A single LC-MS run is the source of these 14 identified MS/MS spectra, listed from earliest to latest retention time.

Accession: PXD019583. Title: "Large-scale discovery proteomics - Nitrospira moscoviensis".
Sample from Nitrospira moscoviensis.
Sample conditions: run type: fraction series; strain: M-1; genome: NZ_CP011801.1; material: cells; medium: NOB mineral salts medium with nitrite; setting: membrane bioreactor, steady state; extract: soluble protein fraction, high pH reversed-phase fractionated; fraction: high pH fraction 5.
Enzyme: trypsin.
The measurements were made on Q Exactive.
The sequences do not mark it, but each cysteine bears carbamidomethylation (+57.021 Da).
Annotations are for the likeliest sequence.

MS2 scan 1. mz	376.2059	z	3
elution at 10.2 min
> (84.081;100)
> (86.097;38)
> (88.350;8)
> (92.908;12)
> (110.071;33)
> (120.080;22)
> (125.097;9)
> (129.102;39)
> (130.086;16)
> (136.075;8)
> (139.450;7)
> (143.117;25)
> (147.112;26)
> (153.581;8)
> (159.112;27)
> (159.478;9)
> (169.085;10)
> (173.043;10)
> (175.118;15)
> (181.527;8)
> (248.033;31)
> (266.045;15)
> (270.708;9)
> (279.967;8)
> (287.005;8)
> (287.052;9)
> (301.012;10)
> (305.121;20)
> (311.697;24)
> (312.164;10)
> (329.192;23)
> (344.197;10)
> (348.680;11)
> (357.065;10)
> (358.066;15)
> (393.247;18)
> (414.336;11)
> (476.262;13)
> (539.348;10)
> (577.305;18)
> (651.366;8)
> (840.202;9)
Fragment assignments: imm K-NH3 = 84.081, imm H = 110.071, y(3) = 329.192, imm F = 120.080, y(5) = 577.305, y(1) = 175.118, y(4) = 476.262, y(6)-H2O^2+ = 348.680, y(3)-NH3 = 312.164, b(6) = 651.366
Best hit: KVANHTFPGR
Match confidence: good, 90%
Competing matches: nothing close
Theoretical neutral mass: 1125.6043 Da
Cleavages seen: 4 of 9
Protein: Cytochrome c-552/4 domain-containing protein (NITMOv2_3614, A0A0K2GGD7)

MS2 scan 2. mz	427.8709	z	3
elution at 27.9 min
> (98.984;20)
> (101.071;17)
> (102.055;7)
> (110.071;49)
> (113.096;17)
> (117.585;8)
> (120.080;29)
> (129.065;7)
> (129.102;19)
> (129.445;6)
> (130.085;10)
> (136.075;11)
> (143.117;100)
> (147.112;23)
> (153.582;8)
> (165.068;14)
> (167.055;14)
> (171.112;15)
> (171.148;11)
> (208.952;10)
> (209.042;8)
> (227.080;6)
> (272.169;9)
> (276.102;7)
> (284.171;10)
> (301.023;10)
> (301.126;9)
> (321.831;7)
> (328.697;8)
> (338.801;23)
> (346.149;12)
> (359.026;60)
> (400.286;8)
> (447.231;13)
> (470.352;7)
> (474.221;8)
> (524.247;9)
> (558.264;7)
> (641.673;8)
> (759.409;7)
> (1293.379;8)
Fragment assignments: a(2) = 143.117, imm H = 110.071, imm F = 120.080, y(1) = 147.112, y(1)-H2O = 129.102, imm Q = 101.071, b(2) = 171.112, y(3) = 447.231, imm Y = 136.075, y(2) = 284.171, y(1)-NH3 = 130.085, y(7)-NH3^2+ = 474.221, y(4)-NH3 = 558.264, int. M[Oxidation]Q = 276.102
Best hit: GLM[Oxidation]QFNQYHK
Match confidence: good, 90%
Competing matches: nothing close
Theoretical neutral mass: 1280.5972 Da
Cleavages seen: 4 of 9
Protein: Bifunctional uridylyltransferase/uridylyl-removing enzyme (glnD, A0A0K2GAR8)

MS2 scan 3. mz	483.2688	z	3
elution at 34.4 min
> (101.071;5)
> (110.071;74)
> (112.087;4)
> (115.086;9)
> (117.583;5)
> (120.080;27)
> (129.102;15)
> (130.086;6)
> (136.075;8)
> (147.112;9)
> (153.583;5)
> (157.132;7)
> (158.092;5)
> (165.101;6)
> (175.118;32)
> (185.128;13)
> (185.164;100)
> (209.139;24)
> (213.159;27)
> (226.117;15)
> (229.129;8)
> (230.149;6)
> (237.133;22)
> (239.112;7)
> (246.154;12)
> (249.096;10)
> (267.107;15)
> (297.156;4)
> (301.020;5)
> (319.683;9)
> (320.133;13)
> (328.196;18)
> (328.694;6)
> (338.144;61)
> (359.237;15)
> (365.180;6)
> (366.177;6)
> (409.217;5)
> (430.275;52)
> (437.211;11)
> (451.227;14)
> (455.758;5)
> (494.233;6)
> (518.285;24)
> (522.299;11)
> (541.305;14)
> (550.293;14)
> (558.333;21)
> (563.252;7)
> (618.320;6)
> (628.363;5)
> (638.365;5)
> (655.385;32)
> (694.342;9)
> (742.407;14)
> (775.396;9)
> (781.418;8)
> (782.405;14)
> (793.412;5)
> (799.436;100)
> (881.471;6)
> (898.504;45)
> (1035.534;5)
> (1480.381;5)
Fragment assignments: a(2) = 185.164, y(8) = 799.436, imm H = 110.071, int. AEH = 338.144, y(4) = 430.275, y(9) = 898.504, y(1) = 175.118, y(6) = 655.385, b(2) = 213.159, y(10)^2+ = 518.285, int. HV-CO = 209.139, int. HV = 237.133, y(5) = 558.333, y(6)^2+ = 328.196, int. EH = 267.107, y(3) = 359.237, int. PQ = 226.117, y(8)-NH3 = 782.405, y(7) = 742.407, int. LAEH = 451.227, b(5) = 550.293, y(5)-NH3 = 541.305, int. AEH-H2O = 320.133, int. LA = 185.128, y(2) = 246.154, a(5) = 522.299, int. AEHV = 437.211, int. EH-H2O = 249.096, b(8)-H2O = 775.396, y(6)-NH3^2+ = 319.683, y(8)-H2O = 781.418, y(2)-NH3 = 229.129, int. LA-CO = 157.132, int. EH-CO = 239.112, int. EHV = 366.177, y(12)^2+ = 618.320, y(9)-NH3 = 881.471, y(6)-NH3 = 638.365, y(1)-NH3 = 158.092, imm Q = 101.071, b(8) = 793.412, imm R-NH3 = 112.087
Best hit: VLAEHVGSPQALAR
Match confidence: firm, 99%
Competing matches: nothing close
Theoretical neutral mass: 1446.7943 Da
Cleavages seen: 11 of 13
Protein: Putative Peptidase M22 (NITMOv2_1467, A0A0K2GAI9)

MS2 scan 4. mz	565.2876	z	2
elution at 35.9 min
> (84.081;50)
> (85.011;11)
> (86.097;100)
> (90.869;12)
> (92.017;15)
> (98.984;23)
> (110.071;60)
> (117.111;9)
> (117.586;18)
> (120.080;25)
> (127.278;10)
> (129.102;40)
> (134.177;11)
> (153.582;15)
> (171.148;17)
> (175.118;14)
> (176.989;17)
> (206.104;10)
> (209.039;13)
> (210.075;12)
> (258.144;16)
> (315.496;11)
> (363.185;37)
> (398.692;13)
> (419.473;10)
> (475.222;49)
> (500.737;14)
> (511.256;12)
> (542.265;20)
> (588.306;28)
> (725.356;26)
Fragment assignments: imm L/I = 86.097, imm H = 110.071, y(5) = 475.222, y(7)^2+ = 363.185, y(6) = 588.306, y(7) = 725.356, imm F = 120.080, b(5) = 542.265, b(3) = 258.144, y(1) = 175.118
Best hit: SGLFHLGGGER
Match confidence: firm, 99%
Competing matches: nothing close
Theoretical neutral mass: 1128.5676 Da
Cleavages seen: 5 of 10
Protein: dTDP-4-dehydrorhamnose reductase (NITMOv2_4840, A0A0K2GJS6)

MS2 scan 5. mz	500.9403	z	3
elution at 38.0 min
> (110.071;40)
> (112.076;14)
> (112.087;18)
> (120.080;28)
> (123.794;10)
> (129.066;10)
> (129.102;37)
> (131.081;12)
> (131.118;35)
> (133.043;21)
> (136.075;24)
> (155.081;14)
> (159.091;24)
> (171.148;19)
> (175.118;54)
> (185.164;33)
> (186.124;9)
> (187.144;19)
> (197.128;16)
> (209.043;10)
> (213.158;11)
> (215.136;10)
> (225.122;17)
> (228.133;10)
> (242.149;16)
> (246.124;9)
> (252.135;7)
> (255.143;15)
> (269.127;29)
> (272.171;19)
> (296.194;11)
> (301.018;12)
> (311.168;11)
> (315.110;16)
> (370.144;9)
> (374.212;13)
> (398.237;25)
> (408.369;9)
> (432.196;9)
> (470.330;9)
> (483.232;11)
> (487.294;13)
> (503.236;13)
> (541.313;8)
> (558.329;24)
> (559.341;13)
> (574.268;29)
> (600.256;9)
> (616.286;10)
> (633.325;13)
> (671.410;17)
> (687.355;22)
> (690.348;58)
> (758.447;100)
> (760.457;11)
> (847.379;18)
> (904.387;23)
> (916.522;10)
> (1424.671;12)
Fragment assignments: y(7) = 690.348, y(1) = 175.118, a(2) = 187.144, imm R-NH3 = 112.087, b(2)-H2O = 197.128, y(3) = 374.212, y(6) = 633.325, b(3)-H2O = 296.194, b(2) = 215.136
Best hit: ITVVGAGNVGGTTAQR
Match confidence: good, 90%
Competing matches: nothing close
Theoretical neutral mass: 1499.8056 Da
Cleavages seen: 5 of 15
Protein: Malate dehydrogenase (mdh, A0A0K2GHM5)

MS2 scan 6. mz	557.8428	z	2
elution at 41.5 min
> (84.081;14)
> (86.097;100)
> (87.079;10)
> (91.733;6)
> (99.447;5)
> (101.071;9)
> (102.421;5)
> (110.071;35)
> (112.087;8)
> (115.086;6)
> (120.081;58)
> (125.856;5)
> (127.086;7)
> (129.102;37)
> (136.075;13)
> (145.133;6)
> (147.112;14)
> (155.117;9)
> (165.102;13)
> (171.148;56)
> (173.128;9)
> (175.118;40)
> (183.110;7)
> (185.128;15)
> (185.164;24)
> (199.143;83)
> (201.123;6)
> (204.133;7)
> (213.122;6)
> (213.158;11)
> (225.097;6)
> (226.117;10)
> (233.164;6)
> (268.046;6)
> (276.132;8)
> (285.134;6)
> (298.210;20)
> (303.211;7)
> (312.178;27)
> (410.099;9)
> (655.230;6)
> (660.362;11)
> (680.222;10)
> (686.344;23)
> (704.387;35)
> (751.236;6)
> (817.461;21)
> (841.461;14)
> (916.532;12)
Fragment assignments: imm L/I = 86.097, b(2) = 199.143, a(2) = 171.148, y(1)-H2O = 129.102, y(8) = 704.387, b(3) = 298.210, y(1) = 147.112, imm K-NH3 = 84.081, y(10) = 916.532, y(2) = 204.133
Best hit: VVVIGATGTIGK
Match confidence: good, 90%
Competing matches: nothing close
Theoretical neutral mass: 1113.6758 Da
Cleavages seen: 5 of 11
Protein: Aklaviketone reductase (NITMOv2_2254, A0A0K2GCI7)

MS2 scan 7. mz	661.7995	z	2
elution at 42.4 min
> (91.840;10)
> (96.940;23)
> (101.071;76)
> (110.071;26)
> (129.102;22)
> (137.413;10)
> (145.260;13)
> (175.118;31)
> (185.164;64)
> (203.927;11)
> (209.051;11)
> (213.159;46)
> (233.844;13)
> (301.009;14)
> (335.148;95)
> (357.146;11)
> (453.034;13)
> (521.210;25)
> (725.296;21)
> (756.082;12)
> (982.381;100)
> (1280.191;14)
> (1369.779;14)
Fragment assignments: y(8) = 982.381, y(2) = 335.148, imm Q = 101.071, a(2) = 185.164, b(2) = 213.159, y(1) = 175.118, y(4) = 521.210, y(6) = 725.296
Best hit: VIQPCGFADCR
Match confidence: firm, 99%
Competing matches: nothing close
Theoretical neutral mass: 1321.5907 Da
Cleavages seen: 6 of 10
Protein: Octanoyltransferase (lipB, A0A0K2G775)

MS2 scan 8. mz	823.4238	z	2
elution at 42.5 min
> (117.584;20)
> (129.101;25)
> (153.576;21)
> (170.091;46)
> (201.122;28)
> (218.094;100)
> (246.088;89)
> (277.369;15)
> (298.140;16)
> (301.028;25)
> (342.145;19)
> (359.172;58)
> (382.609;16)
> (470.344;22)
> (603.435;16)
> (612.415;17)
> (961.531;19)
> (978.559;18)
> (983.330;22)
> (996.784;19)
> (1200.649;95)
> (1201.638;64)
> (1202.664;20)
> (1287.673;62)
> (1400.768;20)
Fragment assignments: a(2) = 218.094, y(11) = 1200.649, b(2) = 246.088, y(12) = 1287.673, b(3) = 359.172, int. LS = 201.122, y(1)-H2O = 129.101, y(13) = 1400.768, y(8) = 961.531, b(3)-NH3 = 342.145
Best hit: NMLSPAANFQARPTK
Match confidence: good, 90%
Competing matches: nothing close
Theoretical neutral mass: 1644.8406 Da
Cleavages seen: 4 of 14
Protein: Alginate export domain-containing protein (NITMOv2_4425, A0A0K2GIM6)

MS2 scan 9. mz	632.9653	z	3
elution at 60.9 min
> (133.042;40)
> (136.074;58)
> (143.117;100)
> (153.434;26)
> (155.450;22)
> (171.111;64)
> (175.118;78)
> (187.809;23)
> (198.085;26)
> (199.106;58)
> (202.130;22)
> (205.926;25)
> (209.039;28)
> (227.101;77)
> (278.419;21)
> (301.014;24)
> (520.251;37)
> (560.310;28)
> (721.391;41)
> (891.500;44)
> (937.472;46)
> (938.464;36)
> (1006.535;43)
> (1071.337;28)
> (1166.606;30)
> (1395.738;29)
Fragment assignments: a(2) = 143.117, y(1) = 175.118, b(2) = 171.111, y(8) = 891.500, y(9) = 1006.535, y(6) = 721.391, imm C(cam) = 133.042, y(10)^2+ = 560.310
Best hit: AVCANM[Oxidation]DLDGIKAEFAR
Match confidence: good, 90%
Competing matches: nothing close
Theoretical neutral mass: 1895.8870 Da
Cleavages seen: 6 of 16
Protein: Putative Ferredoxin-NADP(+) reductase (NITMOv2_2087, A0A0K2GCC5)

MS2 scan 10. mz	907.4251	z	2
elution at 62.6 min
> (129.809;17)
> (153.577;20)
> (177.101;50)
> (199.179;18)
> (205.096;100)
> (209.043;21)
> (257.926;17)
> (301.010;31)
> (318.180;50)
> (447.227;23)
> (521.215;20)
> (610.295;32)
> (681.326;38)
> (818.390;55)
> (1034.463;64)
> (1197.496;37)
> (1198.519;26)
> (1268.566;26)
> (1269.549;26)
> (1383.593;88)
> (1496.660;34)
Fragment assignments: b(2) = 205.096, y(13) = 1383.593, y(10) = 1034.463, y(8) = 818.390, a(2) = 177.101, b(3) = 318.180, y(7) = 681.326, y(14) = 1496.660, y(6) = 610.295, y(12) = 1268.566, y(5) = 447.227
Best hit: GFLIDAYSEHAYGGTGR
Match confidence: firm, 99%
Competing matches: nothing close
Theoretical neutral mass: 1812.8431 Da
Cleavages seen: 9 of 16
Protein: N-(5'-phosphoribosyl)anthranilate isomerase (trpF, A0A0K2GCN3)

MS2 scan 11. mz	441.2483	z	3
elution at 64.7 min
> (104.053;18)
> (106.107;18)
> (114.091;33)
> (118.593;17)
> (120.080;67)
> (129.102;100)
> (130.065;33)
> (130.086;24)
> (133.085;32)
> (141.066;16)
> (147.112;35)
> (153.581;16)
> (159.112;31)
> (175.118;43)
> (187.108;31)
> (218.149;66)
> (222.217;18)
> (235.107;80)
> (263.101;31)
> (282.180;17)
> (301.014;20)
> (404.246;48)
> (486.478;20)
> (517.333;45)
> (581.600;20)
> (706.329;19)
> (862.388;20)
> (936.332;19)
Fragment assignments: y(1)-H2O = 129.102, a(2) = 235.107, imm F = 120.080, y(2) = 218.149, y(4) = 404.246, y(5) = 517.333, y(1) = 147.112, int. SV = 187.108, y(3)^2+ = 159.112, b(2) = 263.101, y(1)-NH3 = 130.086, b(6) = 706.329
Best hit: DFLKDSVLSVAK
Match confidence: firm, 99%
Competing matches: nothing close
Theoretical neutral mass: 1320.7289 Da
Cleavages seen: 7 of 11
Protein: Ferredoxin-type protein NapG (napG, A0A0K2GGD4)

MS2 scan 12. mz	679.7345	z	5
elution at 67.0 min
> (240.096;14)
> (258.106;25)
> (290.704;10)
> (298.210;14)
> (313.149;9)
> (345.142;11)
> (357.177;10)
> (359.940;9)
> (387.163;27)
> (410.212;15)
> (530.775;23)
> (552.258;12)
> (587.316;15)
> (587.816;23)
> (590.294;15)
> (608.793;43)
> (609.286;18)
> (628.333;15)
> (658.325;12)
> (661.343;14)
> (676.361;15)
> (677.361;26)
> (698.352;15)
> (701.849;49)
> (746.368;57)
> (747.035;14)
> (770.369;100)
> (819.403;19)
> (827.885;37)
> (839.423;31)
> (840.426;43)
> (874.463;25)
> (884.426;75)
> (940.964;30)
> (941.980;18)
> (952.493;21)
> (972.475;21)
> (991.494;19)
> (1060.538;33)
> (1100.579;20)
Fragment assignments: y(13)^2+ = 770.369, y(15)^2+ = 884.426, y(20)^3+ = 746.368, y(12)^2+ = 701.849, y(10)^2+ = 608.793, y(14)^2+ = 827.885, y(16)^2+ = 940.964, int. AAD = 258.106, b(10) = 972.475, y(6)^2+ = 410.212, y(14)^3+ = 552.258, y(11)^2+ = 658.325, b(4) = 345.142, int. GADL = 357.177
Best hit: TGADLSNKNAWAADVIIDHSVPGNENRPNYR
Match confidence: good, 90%
Competing matches: nothing close
Theoretical neutral mass: 3393.6450 Da
Cleavages seen: 11 of 30
Protein: Plastocyanin-like domain-containing protein (NITMOv2_3660, A0A0K2GHG0)

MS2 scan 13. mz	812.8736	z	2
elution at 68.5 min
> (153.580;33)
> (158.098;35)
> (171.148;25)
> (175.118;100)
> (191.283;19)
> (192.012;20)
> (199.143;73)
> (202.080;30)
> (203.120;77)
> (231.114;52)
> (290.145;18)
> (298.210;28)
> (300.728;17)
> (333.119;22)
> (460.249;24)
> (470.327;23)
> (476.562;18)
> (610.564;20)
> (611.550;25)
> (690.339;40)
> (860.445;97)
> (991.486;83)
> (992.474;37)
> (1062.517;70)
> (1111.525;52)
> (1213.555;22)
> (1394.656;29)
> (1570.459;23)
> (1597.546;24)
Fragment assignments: y(1) = 175.118, y(8) = 860.445, y(9) = 991.486, a(2) = 203.120, y(10) = 1062.517, b(2) = 231.114, y(6) = 690.339, int. SN = 202.080, y(13) = 1394.656, y(4) = 460.249, int. SNM = 333.119, y(2) = 290.145
Best hit: MVSNMAMGITEAVDR
Match confidence: firm, 99%
Competing matches: nothing close
Theoretical neutral mass: 1623.7419 Da
Cleavages seen: 8 of 14
Protein: Putative 2-oxoglutarate-Fe(II) oxygenase superfamily (NITMOv2_0492, A0A0K2G7K3)

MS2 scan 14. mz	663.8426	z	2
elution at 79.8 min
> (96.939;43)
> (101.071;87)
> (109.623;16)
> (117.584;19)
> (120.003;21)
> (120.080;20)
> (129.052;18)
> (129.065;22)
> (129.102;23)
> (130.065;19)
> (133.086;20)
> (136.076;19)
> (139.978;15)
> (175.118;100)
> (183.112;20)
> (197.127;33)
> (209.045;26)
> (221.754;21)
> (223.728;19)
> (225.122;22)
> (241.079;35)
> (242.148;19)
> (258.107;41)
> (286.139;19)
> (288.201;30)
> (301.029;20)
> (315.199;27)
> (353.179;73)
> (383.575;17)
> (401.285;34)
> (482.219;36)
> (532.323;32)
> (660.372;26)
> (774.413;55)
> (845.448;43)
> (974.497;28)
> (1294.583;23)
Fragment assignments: y(1) = 175.118, imm Q = 101.071, b(3) = 353.179, b(4) = 482.219, y(3) = 401.285, a(2) = 197.127, y(4) = 532.323, y(2) = 288.201, y(8) = 974.497, b(2) = 225.122
Best hit: [Gln->pyro-Glu]-QLQEANQMLLR
Match confidence: firm, 99%
Competing matches: nothing close
Theoretical neutral mass: 1325.6762 Da
Cleavages seen: 7 of 10
Protein: diguanylate cyclase (NITMOv2_1123, A0A0K2G9L9)